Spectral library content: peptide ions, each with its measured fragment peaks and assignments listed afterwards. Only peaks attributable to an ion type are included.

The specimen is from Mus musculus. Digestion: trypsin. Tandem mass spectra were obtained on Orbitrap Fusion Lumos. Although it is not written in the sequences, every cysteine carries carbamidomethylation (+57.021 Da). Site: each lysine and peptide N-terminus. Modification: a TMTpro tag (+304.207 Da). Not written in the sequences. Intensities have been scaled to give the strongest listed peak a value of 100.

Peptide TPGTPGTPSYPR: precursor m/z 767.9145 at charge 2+
1. (1129.571,100) y11
2. (406.265,64) b1
3. (874.446,40) y8
4. (661.383,32) b4
5. (619.322,26) y5
6. (255.147,24) y2-NH3
7. (378.269,22) a1
8. (305.217,20) intact tag
9. (272.174,17) y2
10. (256.131,14) int(PGT)
11. (175.121,11) y1
12. (1032.521,10) y10
13. (916.511,9) b7
14. (857.425,9) y8-NH3
15. (603.282,9) int(PGTPSY)
16. (1112.546,9) y11-NH3
17. (238.121,8) int(PGT-H2O)
18. (602.291,8) y5-NH3
19. (633.396,8) a4
20. (435.239,6) y3
21. (560.341,6) b3
22. (777.385,6) y7
23. (1360.698,6) b11
24. (418.212,5) y3-NH3
25. (136.076,5) Imm-Y
26. (511.256,5) int(PGTPGT)
27. (1111.575,4) y11-H2O
28. (155.083,4) int(PG)
29. (330.147,4) int(PSY-H2O)
30. (348.155,4) int(PSY)
Match confidence: firm, 99%

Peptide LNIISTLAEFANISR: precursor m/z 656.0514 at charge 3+
1. (645.429,100) b3
2. (532.342,97) b2
3. (120.081,48) Imm-F
4. (305.217,47) intact tag
5. (907.469,41) y8
6. (617.432,38) a3
7. (175.120,33) y1
8. (102.056,32) Imm-E
9. (418.301,31) b1
10. (836.438,31) y7
Match confidence: firm, 99%

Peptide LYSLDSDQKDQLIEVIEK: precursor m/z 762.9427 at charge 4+
1. (451.321,100) y1
2. (580.365,57) y2
3. (668.399,42) b3
4. (693.450,36) y3
5. (951.514,30) b11^2
6. (896.502,26) b5
7. (676.395,24) int(DQK)
8. (136.077,21) Imm-Y
9. (418.303,21) b1
10. (1098.566,19) b7
11. (781.480,18) b4
12. (887.482,18) b10^2
13. (829.975,15) b9^2
14. (101.072,14) Imm-Q
Match confidence: firm, 99%

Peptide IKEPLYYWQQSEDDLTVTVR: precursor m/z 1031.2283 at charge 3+
1. (676.928,100) b6^2
2. (595.396,93) b5^2
3. (688.437,89) y6
4. (803.465,68) y7
5. (490.327,57) b3^2
6. (1134.566,56) y10
7. (175.120,53) y1
8. (758.459,53) b7^2
9. (418.299,42) b1
10. (159.092,31) Imm-W
11. (918.489,27) y8
12. (305.217,27) intact tag
13. (1245.615,26) y11-NH3
14. (1390.697,26) y12
15. (979.659,24) b3
16. (1262.629,24) y11
17. (136.077,24) Imm-Y
18. (1373.662,22) y12-NH3
19. (390.305,20) a1
20. (1576.771,18) y13
21. (538.855,18) b4^2
22. (375.236,18) y3
23. (575.347,17) y5
24. (1047.543,16) y9
25. (1244.629,12) y11-H2O
26. (1739.839,12) y14
27. (474.306,12) y4
28. (201.125,11) int(TV)
29. (850.608,11) b2
30. (274.188,11) y2
31. (915.525,10) b9^2
32. (562.357,10) int(KE)
33. (101.071,10) Imm-Q
34. (1372.692,9) y12-H2O
35. (315.147,9) int(WQ)
36. (1189.788,8) b5
Match confidence: firm, 99%